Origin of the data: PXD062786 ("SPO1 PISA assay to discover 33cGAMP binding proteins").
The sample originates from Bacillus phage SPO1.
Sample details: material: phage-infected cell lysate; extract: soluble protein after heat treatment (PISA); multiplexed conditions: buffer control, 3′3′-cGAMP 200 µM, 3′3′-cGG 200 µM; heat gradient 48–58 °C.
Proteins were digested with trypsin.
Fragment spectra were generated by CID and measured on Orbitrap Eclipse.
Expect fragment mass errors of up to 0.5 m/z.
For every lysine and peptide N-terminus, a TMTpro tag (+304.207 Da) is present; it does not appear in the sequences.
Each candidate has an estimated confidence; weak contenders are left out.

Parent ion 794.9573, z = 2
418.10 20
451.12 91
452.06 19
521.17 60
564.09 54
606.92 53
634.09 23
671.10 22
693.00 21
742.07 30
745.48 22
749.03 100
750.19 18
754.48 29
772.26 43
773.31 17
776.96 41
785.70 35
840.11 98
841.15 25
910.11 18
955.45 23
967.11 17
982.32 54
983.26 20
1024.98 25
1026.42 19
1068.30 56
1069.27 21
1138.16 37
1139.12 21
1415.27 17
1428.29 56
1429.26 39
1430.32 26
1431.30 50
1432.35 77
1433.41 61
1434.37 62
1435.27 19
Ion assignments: b4 at 749.03 | y4 at 840.11 | y1 at 451.12 | b2 at 521.17 | y6 at 1068.30 | y2 at 564.09 | b7 at 1138.16 | parent-H2O²⁺ at 785.70 | y4+i at 841.15 | y5 at 955.45 | b3 at 634.09 | b7+i at 1139.12 | y3 at 693.00 | y6+i at 1069.27 | y1+i at 452.06 | b4+i at 750.19
Call: TDIDFELK
Confidence: almost certain, 99%
Also possible: n/a
Mods: only the fixed ones; Elemental formula: C60[13C]14H119N11[15N]4O22; Calculated monoisotopic mass: 1587.9005 Da; Mass error: -0.3 ppm; Bonds covered: 6 of 7; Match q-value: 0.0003; Observed mass: 1587.900 Da; Residues whose order the peaks leave open: T1-D2